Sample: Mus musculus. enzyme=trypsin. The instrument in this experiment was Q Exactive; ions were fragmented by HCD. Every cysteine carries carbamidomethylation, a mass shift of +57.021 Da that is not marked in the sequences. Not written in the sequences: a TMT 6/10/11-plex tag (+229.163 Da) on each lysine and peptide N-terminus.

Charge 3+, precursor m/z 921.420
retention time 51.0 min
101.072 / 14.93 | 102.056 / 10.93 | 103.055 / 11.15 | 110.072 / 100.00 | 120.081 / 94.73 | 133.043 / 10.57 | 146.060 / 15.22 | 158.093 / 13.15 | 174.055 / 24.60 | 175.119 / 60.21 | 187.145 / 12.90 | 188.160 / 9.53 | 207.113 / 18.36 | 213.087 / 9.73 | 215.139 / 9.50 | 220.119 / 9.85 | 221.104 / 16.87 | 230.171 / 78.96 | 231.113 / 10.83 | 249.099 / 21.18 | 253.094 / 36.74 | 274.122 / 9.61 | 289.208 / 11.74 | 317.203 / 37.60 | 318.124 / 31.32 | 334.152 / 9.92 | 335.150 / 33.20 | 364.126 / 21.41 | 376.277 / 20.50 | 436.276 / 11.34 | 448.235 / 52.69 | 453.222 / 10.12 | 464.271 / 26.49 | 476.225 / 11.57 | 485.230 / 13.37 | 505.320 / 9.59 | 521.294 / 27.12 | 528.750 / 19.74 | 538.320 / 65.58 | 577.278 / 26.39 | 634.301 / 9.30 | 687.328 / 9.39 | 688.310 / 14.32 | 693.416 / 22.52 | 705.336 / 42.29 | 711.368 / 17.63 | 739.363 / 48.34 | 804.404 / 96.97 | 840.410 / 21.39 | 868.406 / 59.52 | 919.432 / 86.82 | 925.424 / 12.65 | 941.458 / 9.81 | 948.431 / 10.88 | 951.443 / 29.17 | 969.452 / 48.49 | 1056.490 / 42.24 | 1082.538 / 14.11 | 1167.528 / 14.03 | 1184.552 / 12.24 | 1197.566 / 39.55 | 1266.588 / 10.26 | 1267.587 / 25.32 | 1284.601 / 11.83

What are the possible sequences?
SFGW(diox)ETLDSFM(ox)QHDVQELCR
How sure: strong
Runners-up: none in contention

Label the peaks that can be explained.
110.072 (immonium H), 804.404 (y(6)), 120.081 (immonium F), 919.432 (y(7)), 230.171 (intact tag), 175.119 (y(1)), 868.406 (b(5)), 448.235 (y(3)), 969.452 (b(6)), 739.363 (b(4)), 705.336 (y(5)), 1056.490 (y(8)), 1197.566 (b(8)), 317.203 (b(1)), 253.094 (HD internal), 335.150 (y(2)), 318.124 (y(2)-NH3), 951.443 (b(6)-H2O), 521.294 (b(3)), 464.271 (b(2)), 577.278 (y(4)), 1267.587 (y(10)-CH4SO), 840.410 (a(5)), 528.750 (y(8)++), 711.368 (a(4)), 101.072 (immonium Q), 688.310 (y(5)-NH3), 1082.538 (b(7)), 1167.528 (y(9)-NH3), 158.093 (y(1)-NH3), 187.145 (TL-CO internal), 1184.552 (y(9)), 1284.601 (b(9)), 289.208 (a(1)), 436.276 (a(2)), 102.056 (immonium E), 133.043 (immonium C(cam)), 1266.588 (b(9)-H2O), 941.458 (a(6)), 274.122 (LC internal), 215.139 (TL internal), 687.328 (y(5)-H2O)

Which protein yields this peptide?
Ubiquitin carboxyl-terminal hydrolase 7 (Usp7, Q6A4J8), residues 283 to 302.

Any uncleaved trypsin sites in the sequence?
It has none.

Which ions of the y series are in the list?
y1, y2, y3, y4, y5, y6, y7, y8 and y9.

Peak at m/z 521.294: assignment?
The signal at m/z 521.294 corresponds to b(3), namely the first 3 residues (SFG), charge 1+.